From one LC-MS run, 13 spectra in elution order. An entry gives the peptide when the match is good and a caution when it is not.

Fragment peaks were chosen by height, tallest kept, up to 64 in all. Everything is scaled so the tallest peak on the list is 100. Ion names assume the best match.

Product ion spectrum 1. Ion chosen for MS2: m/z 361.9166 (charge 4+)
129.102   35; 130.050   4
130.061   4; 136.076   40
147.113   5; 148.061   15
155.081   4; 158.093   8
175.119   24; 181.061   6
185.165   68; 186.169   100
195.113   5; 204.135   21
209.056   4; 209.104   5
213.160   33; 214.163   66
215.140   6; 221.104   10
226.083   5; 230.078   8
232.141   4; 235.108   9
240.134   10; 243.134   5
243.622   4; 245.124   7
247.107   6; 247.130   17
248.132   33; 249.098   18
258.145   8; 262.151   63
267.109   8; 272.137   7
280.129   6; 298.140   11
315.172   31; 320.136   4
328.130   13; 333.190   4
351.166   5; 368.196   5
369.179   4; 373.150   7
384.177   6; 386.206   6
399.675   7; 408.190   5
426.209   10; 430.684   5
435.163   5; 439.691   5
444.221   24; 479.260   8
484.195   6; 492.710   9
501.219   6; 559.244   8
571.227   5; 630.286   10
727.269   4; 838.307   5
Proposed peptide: not identified

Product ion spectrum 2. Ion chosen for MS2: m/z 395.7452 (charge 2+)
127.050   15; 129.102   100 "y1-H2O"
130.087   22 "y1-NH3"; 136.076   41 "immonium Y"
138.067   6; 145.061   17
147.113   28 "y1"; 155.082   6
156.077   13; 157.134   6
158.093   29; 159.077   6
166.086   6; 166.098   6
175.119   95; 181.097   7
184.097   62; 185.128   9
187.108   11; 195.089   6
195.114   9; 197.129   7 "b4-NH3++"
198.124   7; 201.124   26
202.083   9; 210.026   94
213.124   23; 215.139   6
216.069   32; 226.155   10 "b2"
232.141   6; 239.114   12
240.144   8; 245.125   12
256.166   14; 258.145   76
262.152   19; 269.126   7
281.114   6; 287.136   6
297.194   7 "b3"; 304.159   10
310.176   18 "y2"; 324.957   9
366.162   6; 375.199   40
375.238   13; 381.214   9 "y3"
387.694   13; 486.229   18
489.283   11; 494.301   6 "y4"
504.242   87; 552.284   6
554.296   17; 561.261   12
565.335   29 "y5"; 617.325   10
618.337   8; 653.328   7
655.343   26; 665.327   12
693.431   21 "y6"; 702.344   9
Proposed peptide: PKALAYK (99%)
Modified residues: none; Matched intensity: 23%; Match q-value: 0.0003; Species: Homo sapiens

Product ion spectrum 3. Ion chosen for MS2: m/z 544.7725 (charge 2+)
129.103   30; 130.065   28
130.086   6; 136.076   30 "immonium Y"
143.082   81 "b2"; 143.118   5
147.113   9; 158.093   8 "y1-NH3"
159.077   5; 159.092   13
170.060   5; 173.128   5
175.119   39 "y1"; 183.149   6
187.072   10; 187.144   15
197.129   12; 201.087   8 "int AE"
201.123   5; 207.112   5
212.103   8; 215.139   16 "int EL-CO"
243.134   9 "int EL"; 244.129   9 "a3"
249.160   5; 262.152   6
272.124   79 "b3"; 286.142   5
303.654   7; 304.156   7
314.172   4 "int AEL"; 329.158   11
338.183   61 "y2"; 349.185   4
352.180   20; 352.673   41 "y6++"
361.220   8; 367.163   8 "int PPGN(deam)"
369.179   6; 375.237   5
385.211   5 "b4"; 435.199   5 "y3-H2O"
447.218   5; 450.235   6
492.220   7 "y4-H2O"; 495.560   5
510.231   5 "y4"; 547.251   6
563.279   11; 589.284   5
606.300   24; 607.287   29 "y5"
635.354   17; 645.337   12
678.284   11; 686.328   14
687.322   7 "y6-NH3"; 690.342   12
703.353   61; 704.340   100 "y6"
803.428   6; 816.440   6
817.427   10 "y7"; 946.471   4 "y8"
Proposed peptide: AAELPPGN(deam)YR (98%)
Modified residues: deamidation on N8; Matched intensity: 56%; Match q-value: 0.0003; Species: Homo sapiens

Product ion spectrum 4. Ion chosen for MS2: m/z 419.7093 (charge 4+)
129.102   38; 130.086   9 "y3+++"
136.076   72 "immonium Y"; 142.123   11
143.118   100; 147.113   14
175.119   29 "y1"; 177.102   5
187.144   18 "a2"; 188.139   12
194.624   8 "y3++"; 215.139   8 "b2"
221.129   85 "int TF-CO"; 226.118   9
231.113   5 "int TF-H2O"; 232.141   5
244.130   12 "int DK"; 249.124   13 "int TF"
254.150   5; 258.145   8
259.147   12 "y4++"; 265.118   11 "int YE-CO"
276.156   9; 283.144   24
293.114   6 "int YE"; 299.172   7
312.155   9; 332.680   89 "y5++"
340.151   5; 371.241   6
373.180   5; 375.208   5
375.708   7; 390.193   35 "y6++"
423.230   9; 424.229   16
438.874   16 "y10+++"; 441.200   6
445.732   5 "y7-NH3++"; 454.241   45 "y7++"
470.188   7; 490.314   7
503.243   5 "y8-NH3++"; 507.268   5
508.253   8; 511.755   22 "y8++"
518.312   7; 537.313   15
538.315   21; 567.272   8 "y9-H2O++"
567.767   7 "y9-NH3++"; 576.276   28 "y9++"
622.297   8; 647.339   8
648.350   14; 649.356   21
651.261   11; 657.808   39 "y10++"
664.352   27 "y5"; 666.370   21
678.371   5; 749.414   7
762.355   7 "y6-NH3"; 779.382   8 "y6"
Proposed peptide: ITFYEDKN(deam)FQ(deam)GRR (99%)
Modified residues: deamidation on N8 and deamidation on Q10; Matched intensity: 57%; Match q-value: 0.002; Species: Homo sapiens

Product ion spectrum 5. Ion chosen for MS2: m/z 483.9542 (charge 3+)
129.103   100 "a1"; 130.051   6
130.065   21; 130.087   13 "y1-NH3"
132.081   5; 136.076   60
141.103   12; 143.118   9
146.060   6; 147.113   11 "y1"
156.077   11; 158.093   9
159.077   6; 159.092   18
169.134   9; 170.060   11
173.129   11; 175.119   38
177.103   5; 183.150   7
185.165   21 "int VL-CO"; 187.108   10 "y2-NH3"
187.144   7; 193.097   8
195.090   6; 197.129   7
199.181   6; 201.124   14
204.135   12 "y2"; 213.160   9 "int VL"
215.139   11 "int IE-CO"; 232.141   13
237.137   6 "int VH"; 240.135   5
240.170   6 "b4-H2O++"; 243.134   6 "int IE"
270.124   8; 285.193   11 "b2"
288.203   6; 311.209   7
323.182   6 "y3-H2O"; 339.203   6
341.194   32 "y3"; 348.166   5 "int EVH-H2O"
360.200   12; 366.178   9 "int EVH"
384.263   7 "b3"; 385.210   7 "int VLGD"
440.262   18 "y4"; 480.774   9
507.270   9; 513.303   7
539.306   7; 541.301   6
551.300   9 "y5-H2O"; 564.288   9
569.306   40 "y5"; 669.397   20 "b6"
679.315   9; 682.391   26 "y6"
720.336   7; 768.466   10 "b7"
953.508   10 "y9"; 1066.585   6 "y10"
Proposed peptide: (cam)-VKVLGDVIEVHGK (55%) / VK(cam)VLGDVIEVHGK (15%)
Localization is not certain.

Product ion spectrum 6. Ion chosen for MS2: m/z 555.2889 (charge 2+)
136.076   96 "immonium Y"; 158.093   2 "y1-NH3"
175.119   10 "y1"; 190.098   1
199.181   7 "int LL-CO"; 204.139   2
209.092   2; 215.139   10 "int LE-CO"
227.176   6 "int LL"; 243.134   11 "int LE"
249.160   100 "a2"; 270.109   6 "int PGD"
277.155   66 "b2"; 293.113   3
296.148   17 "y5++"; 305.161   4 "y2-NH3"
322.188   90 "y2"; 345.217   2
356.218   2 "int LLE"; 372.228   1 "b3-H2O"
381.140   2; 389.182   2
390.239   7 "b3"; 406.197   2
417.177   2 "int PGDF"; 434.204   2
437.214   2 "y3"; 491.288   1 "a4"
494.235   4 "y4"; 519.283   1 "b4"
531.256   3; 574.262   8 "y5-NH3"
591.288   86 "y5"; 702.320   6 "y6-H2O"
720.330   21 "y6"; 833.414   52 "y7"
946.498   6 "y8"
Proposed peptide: YLLEPGDFR (99%)
Modified residues: none; Matched intensity: 97%; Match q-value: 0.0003; Species: Homo sapiens

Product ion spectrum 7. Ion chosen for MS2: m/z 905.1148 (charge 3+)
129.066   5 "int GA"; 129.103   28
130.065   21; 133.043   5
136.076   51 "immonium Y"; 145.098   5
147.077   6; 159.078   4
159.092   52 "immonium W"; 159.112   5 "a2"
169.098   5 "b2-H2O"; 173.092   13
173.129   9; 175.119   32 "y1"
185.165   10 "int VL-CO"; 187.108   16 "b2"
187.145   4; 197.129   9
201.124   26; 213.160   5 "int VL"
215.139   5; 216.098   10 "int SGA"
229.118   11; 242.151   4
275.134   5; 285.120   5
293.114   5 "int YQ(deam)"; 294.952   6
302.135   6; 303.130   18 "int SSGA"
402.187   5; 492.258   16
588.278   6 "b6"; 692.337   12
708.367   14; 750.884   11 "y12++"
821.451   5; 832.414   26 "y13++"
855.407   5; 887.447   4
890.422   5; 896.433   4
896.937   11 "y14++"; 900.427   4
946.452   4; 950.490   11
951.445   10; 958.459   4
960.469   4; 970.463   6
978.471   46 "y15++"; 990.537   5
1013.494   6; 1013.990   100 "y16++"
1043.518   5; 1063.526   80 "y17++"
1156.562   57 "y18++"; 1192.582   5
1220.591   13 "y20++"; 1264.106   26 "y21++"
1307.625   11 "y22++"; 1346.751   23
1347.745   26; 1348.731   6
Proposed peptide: VSSGAWVAYQ(deam)YPGYRGYQYVLER (98%)
Modified residues: deamidation on Q10; Matched intensity: 62%; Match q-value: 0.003; Species: Homo sapiens

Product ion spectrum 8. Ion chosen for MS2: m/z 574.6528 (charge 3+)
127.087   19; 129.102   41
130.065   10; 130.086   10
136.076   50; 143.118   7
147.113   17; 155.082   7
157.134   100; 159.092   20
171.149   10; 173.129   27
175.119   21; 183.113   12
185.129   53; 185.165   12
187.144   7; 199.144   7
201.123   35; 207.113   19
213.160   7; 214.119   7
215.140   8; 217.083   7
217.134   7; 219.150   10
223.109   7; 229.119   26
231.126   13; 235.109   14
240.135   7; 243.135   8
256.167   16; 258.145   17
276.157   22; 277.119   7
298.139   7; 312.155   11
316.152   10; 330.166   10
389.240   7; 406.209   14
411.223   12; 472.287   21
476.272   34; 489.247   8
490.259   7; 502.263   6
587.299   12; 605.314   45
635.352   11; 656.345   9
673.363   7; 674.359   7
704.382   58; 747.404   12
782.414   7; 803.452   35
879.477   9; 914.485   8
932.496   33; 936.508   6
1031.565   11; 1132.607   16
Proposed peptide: not identified

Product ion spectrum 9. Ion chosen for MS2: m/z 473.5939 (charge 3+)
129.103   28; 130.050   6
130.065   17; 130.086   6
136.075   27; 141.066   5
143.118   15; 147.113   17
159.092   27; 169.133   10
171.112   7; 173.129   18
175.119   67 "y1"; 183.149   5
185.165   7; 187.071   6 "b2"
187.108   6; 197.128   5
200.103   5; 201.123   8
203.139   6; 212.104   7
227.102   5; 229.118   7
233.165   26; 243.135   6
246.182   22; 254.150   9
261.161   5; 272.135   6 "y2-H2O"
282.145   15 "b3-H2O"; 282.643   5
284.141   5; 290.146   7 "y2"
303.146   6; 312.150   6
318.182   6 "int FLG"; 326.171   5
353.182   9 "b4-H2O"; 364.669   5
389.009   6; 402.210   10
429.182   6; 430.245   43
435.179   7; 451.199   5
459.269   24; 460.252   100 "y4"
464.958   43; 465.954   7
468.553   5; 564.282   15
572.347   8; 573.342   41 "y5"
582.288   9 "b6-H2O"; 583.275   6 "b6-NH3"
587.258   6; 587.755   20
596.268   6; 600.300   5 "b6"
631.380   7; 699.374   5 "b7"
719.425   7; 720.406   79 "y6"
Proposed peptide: EGIAQTVFLGLN(deam)R (98%)
Modified residues: deamidation on N12; Matched intensity: 39%; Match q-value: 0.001; Species: Homo sapiens

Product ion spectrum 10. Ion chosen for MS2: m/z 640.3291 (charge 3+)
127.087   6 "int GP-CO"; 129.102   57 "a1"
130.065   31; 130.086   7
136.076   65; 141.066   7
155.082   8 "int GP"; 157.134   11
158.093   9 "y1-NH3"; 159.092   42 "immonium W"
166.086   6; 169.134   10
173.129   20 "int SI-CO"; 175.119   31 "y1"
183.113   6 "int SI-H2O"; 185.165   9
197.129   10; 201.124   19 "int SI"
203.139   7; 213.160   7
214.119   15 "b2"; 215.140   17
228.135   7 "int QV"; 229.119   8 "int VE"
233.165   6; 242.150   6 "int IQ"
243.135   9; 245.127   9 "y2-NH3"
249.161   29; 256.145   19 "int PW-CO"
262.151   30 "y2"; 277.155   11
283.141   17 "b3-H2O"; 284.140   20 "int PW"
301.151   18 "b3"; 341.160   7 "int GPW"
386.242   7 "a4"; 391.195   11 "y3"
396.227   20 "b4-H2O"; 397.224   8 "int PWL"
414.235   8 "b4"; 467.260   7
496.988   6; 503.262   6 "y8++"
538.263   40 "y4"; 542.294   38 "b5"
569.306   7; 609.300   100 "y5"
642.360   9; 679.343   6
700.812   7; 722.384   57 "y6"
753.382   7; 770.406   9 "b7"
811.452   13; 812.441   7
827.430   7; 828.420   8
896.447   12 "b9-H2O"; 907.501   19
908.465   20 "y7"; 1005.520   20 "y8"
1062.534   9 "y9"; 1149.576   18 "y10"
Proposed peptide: (cam)-VGSIQVESGPWLAFESR (75%)

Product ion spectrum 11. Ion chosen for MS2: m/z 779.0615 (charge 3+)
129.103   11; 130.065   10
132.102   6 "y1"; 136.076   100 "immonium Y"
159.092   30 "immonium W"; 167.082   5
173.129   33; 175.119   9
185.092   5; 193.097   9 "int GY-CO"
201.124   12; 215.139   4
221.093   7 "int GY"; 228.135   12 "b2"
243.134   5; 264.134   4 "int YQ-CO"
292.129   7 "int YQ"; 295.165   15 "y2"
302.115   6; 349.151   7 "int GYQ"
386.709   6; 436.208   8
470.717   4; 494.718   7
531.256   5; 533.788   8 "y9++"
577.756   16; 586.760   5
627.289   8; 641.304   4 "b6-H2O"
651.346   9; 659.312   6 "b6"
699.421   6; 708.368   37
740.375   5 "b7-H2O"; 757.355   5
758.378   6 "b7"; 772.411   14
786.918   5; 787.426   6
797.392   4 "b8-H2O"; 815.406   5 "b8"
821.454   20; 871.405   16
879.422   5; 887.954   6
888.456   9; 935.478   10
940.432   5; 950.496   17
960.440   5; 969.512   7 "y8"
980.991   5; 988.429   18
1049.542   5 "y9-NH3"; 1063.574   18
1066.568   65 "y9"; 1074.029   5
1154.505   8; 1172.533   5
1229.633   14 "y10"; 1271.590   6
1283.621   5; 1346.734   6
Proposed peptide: VQSGTWVGYQYPGYRGLQYL (90%)
Modified residues: none; Matched intensity: 44%; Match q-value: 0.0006; Species: Homo sapiens

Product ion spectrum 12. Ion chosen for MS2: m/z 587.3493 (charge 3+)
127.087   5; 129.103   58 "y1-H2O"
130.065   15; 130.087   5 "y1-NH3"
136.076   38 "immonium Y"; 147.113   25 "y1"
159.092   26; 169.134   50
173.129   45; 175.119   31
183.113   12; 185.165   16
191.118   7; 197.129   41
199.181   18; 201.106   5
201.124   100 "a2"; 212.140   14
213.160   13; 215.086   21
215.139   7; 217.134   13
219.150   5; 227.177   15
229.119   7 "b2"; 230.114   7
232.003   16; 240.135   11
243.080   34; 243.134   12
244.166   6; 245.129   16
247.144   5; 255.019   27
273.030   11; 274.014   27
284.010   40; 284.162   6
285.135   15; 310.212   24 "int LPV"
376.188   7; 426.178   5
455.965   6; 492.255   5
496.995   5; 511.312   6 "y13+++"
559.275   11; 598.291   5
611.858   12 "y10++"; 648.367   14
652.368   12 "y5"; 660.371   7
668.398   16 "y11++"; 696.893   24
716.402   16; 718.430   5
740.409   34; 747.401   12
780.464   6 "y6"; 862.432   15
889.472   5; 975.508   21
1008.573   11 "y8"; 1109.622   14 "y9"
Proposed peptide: DLPVLLTDLKIQYTK (98%)
Modified residues: none; Matched intensity: 30%; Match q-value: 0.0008; Species: Homo sapiens

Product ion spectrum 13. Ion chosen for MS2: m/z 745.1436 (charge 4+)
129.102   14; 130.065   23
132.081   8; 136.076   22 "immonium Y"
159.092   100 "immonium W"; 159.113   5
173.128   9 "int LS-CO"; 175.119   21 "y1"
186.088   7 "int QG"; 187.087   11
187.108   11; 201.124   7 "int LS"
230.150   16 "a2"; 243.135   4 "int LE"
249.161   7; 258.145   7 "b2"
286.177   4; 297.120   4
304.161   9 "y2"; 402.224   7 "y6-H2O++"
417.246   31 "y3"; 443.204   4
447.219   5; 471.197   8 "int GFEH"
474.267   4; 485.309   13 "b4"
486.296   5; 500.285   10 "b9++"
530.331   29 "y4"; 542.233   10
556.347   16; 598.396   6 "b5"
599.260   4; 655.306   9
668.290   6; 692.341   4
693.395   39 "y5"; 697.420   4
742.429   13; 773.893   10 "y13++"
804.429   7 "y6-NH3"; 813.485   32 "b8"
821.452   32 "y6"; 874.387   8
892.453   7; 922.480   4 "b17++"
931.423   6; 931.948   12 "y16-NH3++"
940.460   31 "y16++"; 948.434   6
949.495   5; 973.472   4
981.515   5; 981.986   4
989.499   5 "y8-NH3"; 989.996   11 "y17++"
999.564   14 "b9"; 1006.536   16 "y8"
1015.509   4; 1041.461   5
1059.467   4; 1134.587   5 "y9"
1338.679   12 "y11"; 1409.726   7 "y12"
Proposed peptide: (cam)-SLKVLSGAWVGFEHAGFQGQQYILER (50%) / SLK(cam)VLSGAWVGFEHAGFQGQQYILER (20%)
Localization is not certain.

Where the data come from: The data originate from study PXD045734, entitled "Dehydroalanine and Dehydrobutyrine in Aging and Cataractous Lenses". Sampled organism(s): Homo sapiens. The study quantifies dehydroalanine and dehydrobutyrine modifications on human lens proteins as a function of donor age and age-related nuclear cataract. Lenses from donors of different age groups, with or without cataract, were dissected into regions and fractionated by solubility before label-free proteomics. Recorded for this sample: material: lens fiber cells; extract: urea-insoluble fraction; lens region: inner nucleus. Protease for the digest: trypsin. Instrument: Q Exactive (fragmentation by HCD).